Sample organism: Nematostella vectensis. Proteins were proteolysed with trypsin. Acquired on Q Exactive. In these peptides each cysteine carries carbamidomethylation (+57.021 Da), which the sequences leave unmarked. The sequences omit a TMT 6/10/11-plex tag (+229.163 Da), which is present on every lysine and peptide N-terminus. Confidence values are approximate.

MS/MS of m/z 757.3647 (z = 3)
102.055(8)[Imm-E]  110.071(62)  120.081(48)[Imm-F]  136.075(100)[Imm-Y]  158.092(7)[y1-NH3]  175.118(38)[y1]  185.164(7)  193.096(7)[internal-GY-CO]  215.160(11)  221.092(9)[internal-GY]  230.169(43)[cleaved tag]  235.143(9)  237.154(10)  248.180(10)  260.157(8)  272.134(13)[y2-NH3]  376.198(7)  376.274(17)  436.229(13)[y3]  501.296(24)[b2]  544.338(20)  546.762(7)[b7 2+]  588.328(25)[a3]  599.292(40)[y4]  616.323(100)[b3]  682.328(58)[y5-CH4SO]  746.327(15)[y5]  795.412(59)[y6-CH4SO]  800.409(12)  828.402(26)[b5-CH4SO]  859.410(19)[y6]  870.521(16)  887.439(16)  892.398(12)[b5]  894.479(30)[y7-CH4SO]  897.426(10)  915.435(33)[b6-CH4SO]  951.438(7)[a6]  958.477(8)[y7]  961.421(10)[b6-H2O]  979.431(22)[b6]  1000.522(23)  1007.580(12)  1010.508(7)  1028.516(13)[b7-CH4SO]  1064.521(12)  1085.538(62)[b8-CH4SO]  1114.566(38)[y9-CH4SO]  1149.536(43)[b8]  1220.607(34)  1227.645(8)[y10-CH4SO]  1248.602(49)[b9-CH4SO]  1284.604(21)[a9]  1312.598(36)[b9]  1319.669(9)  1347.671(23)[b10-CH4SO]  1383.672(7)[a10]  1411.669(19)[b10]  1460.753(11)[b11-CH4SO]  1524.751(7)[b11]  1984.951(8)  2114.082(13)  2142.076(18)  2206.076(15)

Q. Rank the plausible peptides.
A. RDDM[Oxidation]ESLGYVLM[Oxidation]YFNR (secure, 99%)

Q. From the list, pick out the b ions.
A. b2, b3, b5, b6, b7, b8, b9, b10 and b11.